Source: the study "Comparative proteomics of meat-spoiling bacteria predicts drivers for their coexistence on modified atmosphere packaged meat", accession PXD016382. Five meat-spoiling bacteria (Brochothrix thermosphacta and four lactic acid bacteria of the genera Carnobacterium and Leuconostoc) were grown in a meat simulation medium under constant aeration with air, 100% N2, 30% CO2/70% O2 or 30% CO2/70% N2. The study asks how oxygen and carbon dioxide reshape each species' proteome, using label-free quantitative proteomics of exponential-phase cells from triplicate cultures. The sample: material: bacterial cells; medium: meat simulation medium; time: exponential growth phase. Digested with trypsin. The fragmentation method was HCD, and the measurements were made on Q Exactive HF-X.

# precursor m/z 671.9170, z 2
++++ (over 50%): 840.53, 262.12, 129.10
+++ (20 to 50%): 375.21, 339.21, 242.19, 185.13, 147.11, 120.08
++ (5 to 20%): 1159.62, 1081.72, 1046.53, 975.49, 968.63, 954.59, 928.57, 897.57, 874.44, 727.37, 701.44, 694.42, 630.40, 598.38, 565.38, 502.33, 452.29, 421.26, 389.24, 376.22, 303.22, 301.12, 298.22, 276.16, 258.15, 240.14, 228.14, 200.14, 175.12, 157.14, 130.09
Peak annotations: 147.11 -> y1 | 276.16 -> y2 | 389.24 -> y3 | 502.33 -> y4 | 840.53 -> y7 | 968.63 -> y8 | 1081.72 -> y9 | 598.38 -> y10++ | 262.12 -> b2 | 375.21 -> b3 | 421.26 -> b7++ | 954.59 -> b8 | 129.10 -> y1-H2O | 130.09 -> y1-NH3 | 258.15 -> y2-H2O | 200.14 -> internal NL-CO | 228.14 -> internal NL | 242.19 -> internal LK | 339.21 -> internal PLQ | 452.29 -> internal PLQI | 565.38 -> internal PLQII | 694.42 -> internal PLQIIE | 120.08 -> imm F
Peptide: FNLKPLQIIEK (firm)
Monoisotopic mass: 1341.8020 Da
Matched intensity: 73%
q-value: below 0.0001
Source protein: DNA polymerase I (polA, A0ABM9V1V6)
Location: 175-185
Another precursor seems to contribute: IALATFSTYTQK, charge 2, m/z 672.37; its peaks: 185.13 -> b2 | 298.22 -> b3 | 376.22 -> y3 | 727.37 -> y6 | 874.44 -> y7 | 975.49 -> y8 | 1046.53 -> y9 | 1159.62 -> y10